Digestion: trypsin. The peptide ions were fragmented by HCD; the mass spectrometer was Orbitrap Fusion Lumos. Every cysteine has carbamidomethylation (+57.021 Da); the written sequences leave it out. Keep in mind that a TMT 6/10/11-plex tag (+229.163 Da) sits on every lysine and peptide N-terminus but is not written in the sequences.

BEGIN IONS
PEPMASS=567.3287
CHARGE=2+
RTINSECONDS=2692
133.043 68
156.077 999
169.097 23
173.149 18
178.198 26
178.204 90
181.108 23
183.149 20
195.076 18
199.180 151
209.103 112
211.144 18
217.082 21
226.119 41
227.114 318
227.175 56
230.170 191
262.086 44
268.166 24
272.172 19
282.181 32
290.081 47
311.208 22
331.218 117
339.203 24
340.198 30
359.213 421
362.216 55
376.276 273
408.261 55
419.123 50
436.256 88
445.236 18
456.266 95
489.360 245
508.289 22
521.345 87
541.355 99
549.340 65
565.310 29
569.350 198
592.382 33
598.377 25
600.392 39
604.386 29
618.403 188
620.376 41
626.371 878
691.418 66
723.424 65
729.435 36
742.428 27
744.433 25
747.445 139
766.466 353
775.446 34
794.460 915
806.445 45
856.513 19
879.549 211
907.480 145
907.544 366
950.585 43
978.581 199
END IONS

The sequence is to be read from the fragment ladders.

Precursor: m/z 567.3287; charge: 2+; neutral mass: 1132.643 Da.

The y ions, taken from the C-terminus, build up from water plus a proton (19.018):
y1 156.077: +137.059 = H
y2 227.114: +71.037 = A
y3 340.198: +113.084 = L/I
y5 508.289: +168.091 = a mass that would fit A + P
y6 565.310: +57.021 = G
y8 775.446: +210.136 = a mass that would fit L/I + P
From the end of the y ladder to the whole peptide (MH+): 358.20 = E with the terminal +229.16

The b series is read from the N-terminus and starts from a proton (1.007):
b1 359.213: +358.206 = E with the terminal +229.16
b2 456.266: +97.053 = P
b3 569.350: +113.084 = L/I
b4 626.371: +57.021 = G
b5 723.424: +97.053 = P
b6 794.460: +71.036 = A
b7 907.544: +113.084 = L/I
b8 978.581: +71.037 = A
End of the b ladder to MH+ - H2O: 137.06 = H

The peptide comes out as EPLGPALAH, calculated mass 1132.644 Da. The steps do not tell L from I, so the letters chosen there are not shown by the ladders.

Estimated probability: 0.99
Marked peaks: 156.08 [y1], 227.11 [y2], 340.20 [y3], 508.29 [y5], 565.31 [y6], 775.45 [y8], 359.21 [b1], 456.27 [b2], 569.35 [b3], 626.37 [b4], 723.42 [b5], 794.46 [b6], 907.54 [b7], 978.58 [b8], 209.10 [y2-H2O], 331.22 [a1], 541.36 [a3], 598.38 [a4], 766.47 [a6], 879.55 [a7], 950.59 [a8], 169.10 [int(PA)], 183.15 [int(PL-CO)], 211.14 [int(PL)], 226.12 [int(GPA)], 268.17 [int(PLG)], 282.18 [int(PAL)], 339.20 [int(LGPA)], 436.26 [int(PLGPA)], 549.34 [int(PLGPAL)], 230.17 [tag ion]